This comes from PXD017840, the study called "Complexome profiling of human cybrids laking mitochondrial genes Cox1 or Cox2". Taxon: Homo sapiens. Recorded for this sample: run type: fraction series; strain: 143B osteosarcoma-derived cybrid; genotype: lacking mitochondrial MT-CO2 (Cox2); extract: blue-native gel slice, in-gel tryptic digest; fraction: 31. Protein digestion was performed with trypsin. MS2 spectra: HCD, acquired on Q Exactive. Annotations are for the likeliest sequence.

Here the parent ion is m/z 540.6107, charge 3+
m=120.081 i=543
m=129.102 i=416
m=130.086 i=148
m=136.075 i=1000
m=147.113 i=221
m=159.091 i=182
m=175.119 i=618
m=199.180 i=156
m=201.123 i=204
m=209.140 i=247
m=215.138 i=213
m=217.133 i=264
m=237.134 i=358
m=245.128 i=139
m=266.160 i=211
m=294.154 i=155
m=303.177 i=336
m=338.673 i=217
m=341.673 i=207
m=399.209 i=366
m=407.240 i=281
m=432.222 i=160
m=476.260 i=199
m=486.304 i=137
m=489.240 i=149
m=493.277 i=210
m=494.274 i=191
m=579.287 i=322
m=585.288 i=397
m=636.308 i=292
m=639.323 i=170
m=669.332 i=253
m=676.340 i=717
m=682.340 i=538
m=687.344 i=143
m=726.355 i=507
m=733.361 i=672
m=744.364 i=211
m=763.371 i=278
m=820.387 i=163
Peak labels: y1 at 175.119, y2 at 303.177, y3 at 432.222, y4 at 579.287, y5 at 676.340, y5++ at 338.673, y6 at 763.371, b2 at 294.154, b3 at 407.240, b4 at 494.274, b6 at 744.364, b4-H2O at 476.260, b5-H2O at 639.323, b6-H2O at 726.355, a2 at 266.160, int(IS) at 201.123, int(PF-CO) at 217.133, int(PF) at 245.128, imm(F) at 120.081, imm(Y) at 136.075
Candidates, best first: {"[Carbamidomethyl]-HVISYSLSPFEQR": 0.40, "H[Carbamidomethyl]VISYSLSPFEQR": 0.30}
Positional isomers that this scan does not fully resolve.
Precursor neutral mass: 1618.810 Da